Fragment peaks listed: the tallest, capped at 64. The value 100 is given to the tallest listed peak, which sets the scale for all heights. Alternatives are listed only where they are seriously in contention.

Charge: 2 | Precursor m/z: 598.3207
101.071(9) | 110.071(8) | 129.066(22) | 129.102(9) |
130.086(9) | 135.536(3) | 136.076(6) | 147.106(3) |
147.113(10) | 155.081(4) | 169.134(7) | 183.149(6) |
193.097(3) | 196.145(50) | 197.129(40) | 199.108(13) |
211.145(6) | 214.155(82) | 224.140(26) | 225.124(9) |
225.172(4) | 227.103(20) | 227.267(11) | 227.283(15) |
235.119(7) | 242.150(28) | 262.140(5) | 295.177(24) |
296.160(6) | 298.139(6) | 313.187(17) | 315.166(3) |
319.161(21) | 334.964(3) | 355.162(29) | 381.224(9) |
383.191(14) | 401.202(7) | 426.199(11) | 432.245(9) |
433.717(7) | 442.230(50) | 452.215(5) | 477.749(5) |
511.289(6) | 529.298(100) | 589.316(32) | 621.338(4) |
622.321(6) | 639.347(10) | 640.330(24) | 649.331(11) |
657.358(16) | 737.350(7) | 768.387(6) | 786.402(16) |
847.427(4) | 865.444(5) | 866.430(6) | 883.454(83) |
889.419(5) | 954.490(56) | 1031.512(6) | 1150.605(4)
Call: QIAPEQPLGDK (0.99)
PTMs: none | Elemental formula: C52H86N14O18 | Calculated monoisotopic mass: 1194.6245 Da | Error: +2.0 ppm | Bonds covered: 9 of 10 | Neutral mass: 1194.627 Da | Specificity: one end was not made by the enzyme | Stretches of unproven order: Q1-I2
Peaks accounted for:
* 529.298 = y5+
* 883.454 = y8+
* 214.155 = a2+
* 954.490 = y9+
* 442.230 = y8++
* 589.316 = p-H2O++
* 355.162 = internal PEQ
* 242.150 = b2+
* 224.140 = b2-H2O+
* 295.177 = b3-H2O+
* 640.330 = y6-NH3+
* 319.161 = y3+
* 227.103 = internal PE
* 313.187 = b3+
* 657.358 = y6+
* 786.402 = y7+
* 383.191 = internal PLGD
* 199.108 = internal PE-CO
* 649.331 = b6-H2O+
* 426.199 = internal APEQ
* 639.347 = y6-H2O+
* 147.113 = y1+
* 225.124 = b2-NH3+
* 130.086 = y1-NH3+
* 101.071 = a1+
* 432.245 = y4+
* 129.102 = y1-H2O+
* 433.717 = y8-NH3++
* 296.160 = b3-NH3+
* 511.289 = y5-H2O+
* 1031.512 = b10-H2O+
* 183.149 = internal PL-CO
* 866.430 = y8-NH3+
* 622.321 = internal PEQPLG
* 768.387 = y7-H2O+
* 211.145 = internal PL
* 298.139 = internal APE
* 262.140 = y2+
* 452.215 = internal PEQP
* 477.749 = y9++
* 865.444 = y8-H2O+

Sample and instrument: Enzyme used for proteolysis: trypsin. The fragments were produced by HCD.